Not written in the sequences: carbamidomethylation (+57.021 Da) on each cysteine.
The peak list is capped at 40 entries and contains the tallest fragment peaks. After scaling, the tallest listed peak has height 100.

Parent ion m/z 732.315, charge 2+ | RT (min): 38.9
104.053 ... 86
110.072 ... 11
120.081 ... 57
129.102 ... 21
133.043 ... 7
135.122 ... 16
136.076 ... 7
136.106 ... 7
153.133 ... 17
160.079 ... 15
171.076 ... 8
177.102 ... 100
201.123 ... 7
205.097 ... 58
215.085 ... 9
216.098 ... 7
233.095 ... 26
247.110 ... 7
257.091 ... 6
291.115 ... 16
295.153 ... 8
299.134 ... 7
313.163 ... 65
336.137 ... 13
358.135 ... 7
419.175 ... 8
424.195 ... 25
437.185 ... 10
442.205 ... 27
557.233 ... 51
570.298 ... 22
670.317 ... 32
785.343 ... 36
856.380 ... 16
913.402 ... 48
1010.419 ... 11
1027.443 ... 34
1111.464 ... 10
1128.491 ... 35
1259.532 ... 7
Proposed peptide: GFMTNGADIDECK(+6)
Posterior probability: 99%
Other candidates: n/a
Modified residues: a heavy SILAC label on K13
Calculated mass: 1462.6164 Da
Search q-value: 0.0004
Protein: Fibrillin-1 (Fbn1, Q61554)
Position in protein: 2397-2409
Organism: Mus musculus
Identified fragments:
mz,ion
177.102,a(2)
104.053,imm(M)
313.163,y(2)
205.097,b(2)
120.081,imm(F)
557.233,y(4)
913.402,y(8)
785.343,y(6)
1128.491,y(10)
1027.443,y(9)
670.317,y(5)
442.205,y(3)
233.095,int. MT
424.195,y(3)-H2O
153.133,y(1)
135.122,y(1)-H2O
856.380,y(7)
336.137,b(3)
1010.419,y(9)-NH3
1111.464,y(10)-NH3
437.185,b(4)
215.085,int. MT-H2O
419.175,b(4)-H2O
295.153,y(2)-H2O
136.106,y(1)-NH3
133.043,imm(C(cam))
216.098,int. TN
358.135,int. NGAD
1259.532,y(11)

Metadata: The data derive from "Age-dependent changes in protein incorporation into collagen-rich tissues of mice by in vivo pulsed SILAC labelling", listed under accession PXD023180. Taxonomy: Mus musculus. Sample details: treatment: pulsed SILAC heavy lysine diet. For digestion, trypsin was used. Fragmentation used: HCD.